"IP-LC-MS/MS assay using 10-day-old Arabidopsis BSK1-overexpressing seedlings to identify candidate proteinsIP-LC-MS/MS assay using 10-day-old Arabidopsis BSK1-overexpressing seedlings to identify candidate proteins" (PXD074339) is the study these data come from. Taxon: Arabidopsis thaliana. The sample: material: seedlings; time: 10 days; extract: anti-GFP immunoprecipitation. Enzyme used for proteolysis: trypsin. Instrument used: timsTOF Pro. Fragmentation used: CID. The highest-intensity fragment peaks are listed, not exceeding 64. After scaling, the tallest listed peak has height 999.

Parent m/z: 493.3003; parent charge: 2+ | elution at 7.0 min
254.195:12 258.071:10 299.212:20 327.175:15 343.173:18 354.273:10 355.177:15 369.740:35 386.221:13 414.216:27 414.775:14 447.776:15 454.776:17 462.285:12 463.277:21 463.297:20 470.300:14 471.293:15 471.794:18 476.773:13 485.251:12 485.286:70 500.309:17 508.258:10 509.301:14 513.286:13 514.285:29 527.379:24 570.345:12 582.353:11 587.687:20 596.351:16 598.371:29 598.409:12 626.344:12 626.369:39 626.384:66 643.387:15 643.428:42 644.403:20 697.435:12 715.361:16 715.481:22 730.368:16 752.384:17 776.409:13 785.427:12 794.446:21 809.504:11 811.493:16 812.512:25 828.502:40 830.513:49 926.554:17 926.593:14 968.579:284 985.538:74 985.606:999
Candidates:
1) RDAAVLK(cam)R: low, 40%
Observed mass: 984.586 Da
Matched peaks: b3 343.173, a4 386.221, b4 414.216, a5 485.286, b5 513.286, a6 598.371, b6 626.369, y5 643.428, y6-NH3 697.435, b7-NH3 794.446, b7 811.493, precursor 985.606